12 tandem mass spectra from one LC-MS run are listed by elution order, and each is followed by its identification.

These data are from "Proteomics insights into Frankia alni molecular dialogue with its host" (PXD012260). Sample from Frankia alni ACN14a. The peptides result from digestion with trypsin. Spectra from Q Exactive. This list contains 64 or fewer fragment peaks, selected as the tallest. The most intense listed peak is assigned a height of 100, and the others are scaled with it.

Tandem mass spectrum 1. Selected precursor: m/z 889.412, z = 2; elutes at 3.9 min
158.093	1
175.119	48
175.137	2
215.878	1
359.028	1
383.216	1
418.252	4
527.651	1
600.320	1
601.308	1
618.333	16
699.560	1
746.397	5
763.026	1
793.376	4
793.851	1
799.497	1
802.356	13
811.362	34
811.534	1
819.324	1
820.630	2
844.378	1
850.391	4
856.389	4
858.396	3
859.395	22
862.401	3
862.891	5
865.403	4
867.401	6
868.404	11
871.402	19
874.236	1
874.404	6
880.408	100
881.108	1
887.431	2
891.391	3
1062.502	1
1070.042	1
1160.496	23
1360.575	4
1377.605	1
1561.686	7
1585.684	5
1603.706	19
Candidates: {"SGSGSGGSTGRPGDAESRR": 0.90}
Modifications: none; Calculated monoisotopic mass: 1776.8099 Da; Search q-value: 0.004
Peak identities: 175.119 y(1), 418.252 y(3), 618.333 y(5), 887.431 y(8), 601.308 y(11)^2, 891.391 b(11), 1160.496 b(14), 1360.575 b(16), 1603.706 b(18), 802.356 b(18)^2, 158.093 y(1)-17, 600.320 y(5)-18, 1585.684 b(18)-18, 793.851 b(18)-17^2, 880.408 parent-18^2

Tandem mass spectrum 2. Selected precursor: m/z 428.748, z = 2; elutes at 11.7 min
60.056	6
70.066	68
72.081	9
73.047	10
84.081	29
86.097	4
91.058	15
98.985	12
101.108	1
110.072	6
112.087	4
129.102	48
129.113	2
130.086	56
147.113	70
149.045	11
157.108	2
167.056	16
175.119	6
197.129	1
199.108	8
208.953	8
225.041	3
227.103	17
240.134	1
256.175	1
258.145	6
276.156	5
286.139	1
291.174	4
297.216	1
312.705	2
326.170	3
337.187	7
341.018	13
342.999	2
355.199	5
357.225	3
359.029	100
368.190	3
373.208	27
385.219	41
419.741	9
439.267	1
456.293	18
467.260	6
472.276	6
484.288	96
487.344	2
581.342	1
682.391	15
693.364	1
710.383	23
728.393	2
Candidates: {"RVEVPEK": 0.99}
Modifications: none; Calculated monoisotopic mass: 855.4814 Da; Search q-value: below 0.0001
Peak identities: 147.113 y(1), 276.156 y(2), 373.208 y(3), 472.276 y(4), 256.175 b(2), 385.219 b(3), 484.288 b(4), 581.342 b(5), 291.174 b(5)^2, 710.383 b(6), 129.102 y(1)-18, 130.086 y(1)-17, 258.145 y(2)-18, 355.199 y(3)-18, 368.190 b(3)-17, 467.260 b(4)-17, 129.113 a(1), 357.225 a(3), 456.293 a(4), 682.391 a(6), 419.741 parent-18^2, 197.129 int VP, 199.108 int PE-28, 227.103 int PE, 326.170 int EVP, 70.066 immonium P, 72.081 immonium V, 84.081 immonium K-17, 101.108 immonium K, 112.087 immonium R-17

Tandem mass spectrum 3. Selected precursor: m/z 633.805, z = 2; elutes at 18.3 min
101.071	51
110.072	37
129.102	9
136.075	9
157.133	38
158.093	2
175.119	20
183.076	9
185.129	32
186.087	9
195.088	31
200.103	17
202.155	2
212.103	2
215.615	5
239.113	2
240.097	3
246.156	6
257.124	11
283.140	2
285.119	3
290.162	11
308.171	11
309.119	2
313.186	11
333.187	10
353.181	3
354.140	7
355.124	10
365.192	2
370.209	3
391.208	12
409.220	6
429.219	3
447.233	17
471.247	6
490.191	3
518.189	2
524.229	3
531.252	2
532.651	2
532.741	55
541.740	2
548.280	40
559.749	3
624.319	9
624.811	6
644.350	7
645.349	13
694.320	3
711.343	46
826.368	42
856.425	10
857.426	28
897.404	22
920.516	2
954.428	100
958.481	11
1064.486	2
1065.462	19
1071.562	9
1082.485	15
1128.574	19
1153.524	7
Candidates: {"LAQGADYTNSAR": 0.99}
Modifications: none; Calculated monoisotopic mass: 1265.6000 Da; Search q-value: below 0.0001
Peak identities: 175.119 y(1), 246.156 y(2), 333.187 y(3), 447.233 y(4), 548.280 y(5), 711.343 y(6), 826.368 y(7), 897.404 y(8), 954.428 y(9), 1082.485 y(10), 1153.524 y(11), 185.129 b(2), 313.186 b(3), 370.209 b(4), 158.093 y(1)-17, 429.219 y(4)-18, 531.252 y(5)-17, 694.320 y(6)-17, 1065.462 y(10)-17, 532.741 y(10)-18^2, 353.181 b(4)-17, 157.133 a(2), 186.087 int QG, 200.103 int AQ, 257.124 int AQG, 101.071 immonium Q, 136.075 immonium Y

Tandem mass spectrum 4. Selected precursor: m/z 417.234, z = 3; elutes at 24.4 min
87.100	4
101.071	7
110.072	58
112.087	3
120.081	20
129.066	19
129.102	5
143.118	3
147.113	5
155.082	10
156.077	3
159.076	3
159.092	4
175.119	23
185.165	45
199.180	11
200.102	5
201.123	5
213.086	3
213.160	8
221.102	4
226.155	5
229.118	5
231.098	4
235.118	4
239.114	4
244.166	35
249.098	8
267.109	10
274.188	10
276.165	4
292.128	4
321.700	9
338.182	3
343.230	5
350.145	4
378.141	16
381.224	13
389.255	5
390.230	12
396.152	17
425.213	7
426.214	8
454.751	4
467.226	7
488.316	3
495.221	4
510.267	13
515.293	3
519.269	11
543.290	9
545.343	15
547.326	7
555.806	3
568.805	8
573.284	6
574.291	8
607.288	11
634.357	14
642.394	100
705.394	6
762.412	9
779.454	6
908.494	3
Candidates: {"LVEEHPGVLTR": 0.99}
Modifications: none; Calculated monoisotopic mass: 1248.6826 Da; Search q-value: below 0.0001
Peak identities: 175.119 y(1), 276.165 y(2), 389.255 y(3), 488.316 y(4), 545.343 y(5), 642.394 y(6), 321.700 y(6)^2, 779.454 y(7), 390.230 y(7)^2, 908.494 y(8), 454.751 y(8)^2, 519.269 y(9)^2, 568.805 y(10)^2, 213.160 b(2), 381.224 y(7)-18^2, 510.267 y(9)-18^2, 185.165 a(2), 155.082 int PG, 201.123 int VE-28, 229.118 int VE, 235.118 int HP, 239.114 int EH-28, 249.098 int EH-18, 267.109 int EH, 378.141 int EEH-18, 396.152 int EEH, 495.221 int VEEH, 110.072 immonium H, 112.087 immonium R-17
Likely interfering peptide: AGASGFVPK, charge 2, m/z 417.23; its peaks: 129.066 b(2), 147.113 y(1), 200.102 b(3), 244.166 y(2), 547.326 y(5), 634.357 y(6), 705.394 y(7), 762.412 y(8)

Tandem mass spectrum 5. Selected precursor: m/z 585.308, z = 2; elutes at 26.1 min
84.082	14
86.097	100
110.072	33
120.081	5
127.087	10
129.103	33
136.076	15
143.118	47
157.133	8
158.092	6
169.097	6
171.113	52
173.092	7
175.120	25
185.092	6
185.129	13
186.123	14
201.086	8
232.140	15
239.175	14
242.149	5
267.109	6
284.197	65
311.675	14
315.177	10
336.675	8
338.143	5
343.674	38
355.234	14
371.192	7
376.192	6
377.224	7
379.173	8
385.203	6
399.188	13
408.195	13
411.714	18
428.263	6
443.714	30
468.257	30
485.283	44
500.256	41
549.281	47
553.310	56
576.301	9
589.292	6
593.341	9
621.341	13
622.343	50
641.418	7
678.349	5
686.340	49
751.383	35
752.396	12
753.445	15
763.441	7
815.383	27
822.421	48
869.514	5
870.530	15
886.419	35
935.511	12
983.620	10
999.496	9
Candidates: {"GLLAEHGIM[Oxidation]GR": 0.99}
Modifications: oxidation on M9; Calculated monoisotopic mass: 1168.6023 Da; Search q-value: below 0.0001
Peak identities: 175.120 y(1), 232.140 y(2), 379.173 y(3), 549.281 y(5), 686.340 y(6), 343.674 y(6)^2, 815.383 y(7), 408.195 y(7)^2, 886.419 y(8), 443.714 y(8)^2, 999.496 y(9), 500.256 y(9)^2, 171.113 b(2), 284.197 b(3), 355.234 b(4), 621.341 b(6), 158.092 y(1)-17, 315.177 y(3)-64, 428.263 y(4)-64, 485.283 y(5)-64, 622.343 y(6)-64, 311.675 y(6)-64^2, 751.383 y(7)-64, 399.188 y(7)-18^2, 822.421 y(8)-64, 411.714 y(8)-64^2, 935.511 y(9)-64, 468.257 y(9)-64^2, 143.118 a(2), 593.341 a(6), 553.310 parent-64^2, 576.301 parent-18^2, 157.133 int LA-28, 173.092 int AE-28, 185.129 int LA, 201.086 int AE, 267.109 int EH, 86.097 immonium L/I, 110.072 immonium H

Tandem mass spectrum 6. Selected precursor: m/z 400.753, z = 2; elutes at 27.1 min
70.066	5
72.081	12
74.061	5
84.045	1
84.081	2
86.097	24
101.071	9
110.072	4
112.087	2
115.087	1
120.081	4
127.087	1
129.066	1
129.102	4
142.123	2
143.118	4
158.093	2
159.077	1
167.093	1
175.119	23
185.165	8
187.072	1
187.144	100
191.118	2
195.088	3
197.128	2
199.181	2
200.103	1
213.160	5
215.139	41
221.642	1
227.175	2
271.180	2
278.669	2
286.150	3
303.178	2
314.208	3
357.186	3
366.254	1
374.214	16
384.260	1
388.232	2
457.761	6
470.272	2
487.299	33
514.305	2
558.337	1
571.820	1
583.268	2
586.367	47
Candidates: {"TLVLAQR": 0.99}
Modifications: none; Calculated monoisotopic mass: 799.4916 Da; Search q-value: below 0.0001
Peak identities: 175.119 y(1), 303.178 y(2), 374.214 y(3), 487.299 y(4), 586.367 y(5), 215.139 b(2), 314.208 b(3), 158.093 y(1)-17, 286.150 y(2)-17, 357.186 y(3)-17, 470.272 y(4)-17, 197.128 b(2)-18, 74.061 a(1), 187.144 a(2), 185.165 int LV-28, 200.103 int AQ, 213.160 int LV, 72.081 immonium V, 84.045 immonium Q-17, 86.097 immonium L/I, 101.071 immonium Q, 112.087 immonium R-17

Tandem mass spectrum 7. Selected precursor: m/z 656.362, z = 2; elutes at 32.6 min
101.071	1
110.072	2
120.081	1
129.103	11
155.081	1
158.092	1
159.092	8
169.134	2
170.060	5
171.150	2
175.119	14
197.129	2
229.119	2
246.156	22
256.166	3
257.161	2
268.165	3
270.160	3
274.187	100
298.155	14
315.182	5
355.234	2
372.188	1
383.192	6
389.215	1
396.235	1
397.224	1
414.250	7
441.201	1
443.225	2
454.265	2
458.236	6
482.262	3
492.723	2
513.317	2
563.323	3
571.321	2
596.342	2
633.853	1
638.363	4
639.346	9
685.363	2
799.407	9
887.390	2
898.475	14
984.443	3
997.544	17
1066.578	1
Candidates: {"WKVVNNIPDAR": 0.99}
Modifications: none; Calculated monoisotopic mass: 1310.7095 Da; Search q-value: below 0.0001
Peak identities: 175.119 y(1), 246.156 y(2), 458.236 y(4), 571.321 y(5), 685.363 y(6), 799.407 y(7), 898.475 y(8), 997.544 y(9), 563.323 y(10)^2, 315.182 b(2), 414.250 b(3), 513.317 b(4), 1066.578 b(9), 158.092 y(1)-17, 298.155 b(2)-17, 397.224 b(3)-17, 159.092 immonium W

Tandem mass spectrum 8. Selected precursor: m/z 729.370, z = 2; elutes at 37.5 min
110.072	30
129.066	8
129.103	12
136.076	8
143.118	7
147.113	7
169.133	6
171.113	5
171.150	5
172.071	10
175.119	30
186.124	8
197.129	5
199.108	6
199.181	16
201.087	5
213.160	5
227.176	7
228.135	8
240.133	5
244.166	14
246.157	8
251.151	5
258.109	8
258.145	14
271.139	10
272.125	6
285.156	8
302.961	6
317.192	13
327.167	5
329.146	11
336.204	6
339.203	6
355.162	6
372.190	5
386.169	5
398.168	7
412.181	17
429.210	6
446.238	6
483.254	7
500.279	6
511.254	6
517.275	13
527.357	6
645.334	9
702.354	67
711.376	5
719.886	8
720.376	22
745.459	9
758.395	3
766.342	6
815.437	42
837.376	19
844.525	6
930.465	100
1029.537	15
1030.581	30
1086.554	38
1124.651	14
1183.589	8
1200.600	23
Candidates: {"SGINGVDLGQAEAAR": 0.99}
Modifications: none; Calculated monoisotopic mass: 1456.7270 Da; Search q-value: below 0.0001
Peak identities: 175.119 y(1), 246.157 y(2), 317.192 y(3), 446.238 y(4), 517.275 y(5), 645.334 y(6), 702.354 y(7), 815.437 y(8), 930.465 y(9), 1029.537 y(10), 1086.554 y(11), 1200.600 y(12), 258.145 b(3), 372.190 b(4), 429.210 b(5), 240.133 b(3)-18, 355.162 b(4)-17, 412.181 b(5)-17, 511.254 b(6)-17, 143.118 int GI-28, 171.113 int GI, 172.071 int NG, 201.087 int AE, 228.135 int IN, 271.139 int NGV, 272.125 int GVD, 285.156 int GIN, 329.146 int QAE, 386.169 int NGVD

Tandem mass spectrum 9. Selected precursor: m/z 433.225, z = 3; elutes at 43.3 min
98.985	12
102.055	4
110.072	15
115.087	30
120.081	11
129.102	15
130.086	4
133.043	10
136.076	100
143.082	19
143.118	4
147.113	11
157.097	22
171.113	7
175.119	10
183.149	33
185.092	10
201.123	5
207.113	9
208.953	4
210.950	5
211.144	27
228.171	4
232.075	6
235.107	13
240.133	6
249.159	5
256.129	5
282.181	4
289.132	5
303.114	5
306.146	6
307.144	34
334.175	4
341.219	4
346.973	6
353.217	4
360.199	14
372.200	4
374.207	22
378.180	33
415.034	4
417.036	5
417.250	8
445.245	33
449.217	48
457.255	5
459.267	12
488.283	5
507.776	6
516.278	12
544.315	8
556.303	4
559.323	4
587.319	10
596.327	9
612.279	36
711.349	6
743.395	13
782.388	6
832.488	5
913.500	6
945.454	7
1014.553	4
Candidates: {"AAPLYAVYAAC[Carbamidomethyl]K": 0.99}
Modifications: carbamidomethylation on C11; Calculated monoisotopic mass: 1296.6536 Da; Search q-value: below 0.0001
Peak identities: 147.113 y(1), 307.144 y(2), 378.180 y(3), 449.217 y(4), 612.279 y(5), 711.349 y(6), 782.388 y(7), 945.454 y(8), 143.082 b(2), 240.133 b(3), 353.217 b(4), 516.278 b(5), 587.319 b(6), 129.102 y(1)-18, 130.086 y(1)-17, 289.132 y(2)-18, 115.087 a(2), 488.283 a(5), 559.323 a(6), 143.118 int AV-28, 171.113 int AV, 183.149 int PL-28, 207.113 int YA-28, 211.144 int PL, 232.075 int AC[Carbamidomethyl], 235.107 int YA, 282.181 int APL, 303.114 int AAC[Carbamidomethyl], 306.146 int YAA, 334.175 int YAV, 374.207 int PLY, 445.245 int APLY, 544.315 int PLYAV, 133.043 immonium C(cam), 136.076 immonium Y

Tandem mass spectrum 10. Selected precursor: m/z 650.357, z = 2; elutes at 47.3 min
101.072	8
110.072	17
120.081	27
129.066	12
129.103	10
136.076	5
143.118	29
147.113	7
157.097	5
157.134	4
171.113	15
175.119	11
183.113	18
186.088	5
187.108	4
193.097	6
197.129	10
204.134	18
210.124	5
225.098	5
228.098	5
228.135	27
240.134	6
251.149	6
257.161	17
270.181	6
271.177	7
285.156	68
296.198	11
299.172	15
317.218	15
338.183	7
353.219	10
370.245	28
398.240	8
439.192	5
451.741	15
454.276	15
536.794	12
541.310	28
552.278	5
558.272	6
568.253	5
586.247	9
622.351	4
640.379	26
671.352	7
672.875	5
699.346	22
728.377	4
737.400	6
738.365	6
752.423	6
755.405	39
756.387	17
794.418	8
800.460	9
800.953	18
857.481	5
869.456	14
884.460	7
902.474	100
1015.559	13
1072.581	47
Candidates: {"GAVGIFDVSHLGK": 0.99}
Modifications: none; Calculated monoisotopic mass: 1298.6983 Da; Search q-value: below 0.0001
Peak identities: 147.113 y(1), 204.134 y(2), 317.218 y(3), 454.276 y(4), 541.310 y(5), 640.379 y(6), 755.405 y(7), 902.474 y(8), 451.741 y(8)^2, 1015.559 y(9), 1072.581 y(10), 536.794 y(10)^2, 129.066 b(2), 228.135 b(3), 285.156 b(4), 398.240 b(5), 129.103 y(1)-18, 187.108 y(2)-17, 737.400 y(7)-18, 884.460 y(8)-18, 210.124 b(3)-18, 101.072 a(2), 257.161 a(4), 370.245 a(5), 143.118 int AV-28, 157.097 int VG, 171.113 int AV, 225.098 int SH, 251.149 int HL, 270.181 int VGI, 338.183 int SHL, 439.192 int DVSH, 110.072 immonium H, 120.081 immonium F

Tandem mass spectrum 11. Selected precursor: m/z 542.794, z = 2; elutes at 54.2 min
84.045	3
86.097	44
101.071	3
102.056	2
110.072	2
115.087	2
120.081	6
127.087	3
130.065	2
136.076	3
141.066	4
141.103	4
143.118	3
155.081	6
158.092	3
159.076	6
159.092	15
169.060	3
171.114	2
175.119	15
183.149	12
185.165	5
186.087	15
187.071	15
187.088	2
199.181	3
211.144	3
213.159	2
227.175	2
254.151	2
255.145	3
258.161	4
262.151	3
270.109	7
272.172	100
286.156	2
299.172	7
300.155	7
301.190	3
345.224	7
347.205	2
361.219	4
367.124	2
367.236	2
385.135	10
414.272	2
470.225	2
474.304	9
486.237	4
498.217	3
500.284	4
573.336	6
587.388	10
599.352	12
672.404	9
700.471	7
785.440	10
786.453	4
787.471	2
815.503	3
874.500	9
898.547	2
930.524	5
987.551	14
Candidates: {"GELWVLDPR": 0.99}
Modifications: none; Calculated monoisotopic mass: 1083.5713 Da; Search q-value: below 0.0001
Peak identities: 175.119 y(1), 272.172 y(2), 500.284 y(4), 599.352 y(5), 187.071 b(2), 300.155 b(3), 486.237 b(4), 158.092 y(1)-17, 255.145 y(2)-17, 169.060 b(2)-18, 159.076 a(2), 185.165 int VL-28, 213.159 int VL, 258.161 int WV-28, 286.156 int WV, 84.045 immonium E-18, 86.097 immonium L/I, 102.056 immonium E, 159.092 immonium W
Likely interfering peptide: ANLLVLDGLR, charge 2, m/z 542.33; its peaks: 186.087 b(2), 299.172 b(3), 345.224 y(3), 573.336 y(5), 672.404 y(6)

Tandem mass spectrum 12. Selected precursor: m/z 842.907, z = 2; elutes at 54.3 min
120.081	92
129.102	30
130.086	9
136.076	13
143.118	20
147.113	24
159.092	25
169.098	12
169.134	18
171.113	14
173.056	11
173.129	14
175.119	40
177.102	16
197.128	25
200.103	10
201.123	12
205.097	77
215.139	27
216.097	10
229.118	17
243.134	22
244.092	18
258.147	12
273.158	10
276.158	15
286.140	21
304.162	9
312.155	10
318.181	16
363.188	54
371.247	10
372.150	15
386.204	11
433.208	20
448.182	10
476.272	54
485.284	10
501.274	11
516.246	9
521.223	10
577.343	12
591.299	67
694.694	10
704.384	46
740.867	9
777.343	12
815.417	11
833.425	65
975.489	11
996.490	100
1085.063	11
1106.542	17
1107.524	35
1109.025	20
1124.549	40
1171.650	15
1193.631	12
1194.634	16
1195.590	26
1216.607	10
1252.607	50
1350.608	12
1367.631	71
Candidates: {"FGLDGAQYEIDLSEK": 0.99}
Modifications: none; Calculated monoisotopic mass: 1683.7992 Da; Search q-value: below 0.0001
Peak identities: 147.113 y(1), 276.158 y(2), 363.188 y(3), 476.272 y(4), 591.299 y(5), 704.384 y(6), 833.425 y(7), 996.490 y(8), 1124.549 y(9), 1195.590 y(10), 1252.607 y(11), 1367.631 y(12), 740.867 y(13)^2, 205.097 b(2), 318.181 b(3), 433.208 b(4), 129.102 y(1)-18, 130.086 y(1)-17, 258.147 y(2)-18, 815.417 y(7)-18, 1106.542 y(9)-18, 1107.524 y(9)-17, 1350.608 y(12)-17, 177.102 a(2), 143.118 int GL-28, 171.113 int GL, 173.056 int DG, 173.129 int LS-28, 200.103 int AQ, 201.123 int LS, 215.139 int EI-28, 229.118 int LD, 243.134 int EI, 244.092 int DGA, 286.140 int GLD, 372.150 int DGAQ, 521.223 int YEID, 120.081 immonium F, 136.076 immonium Y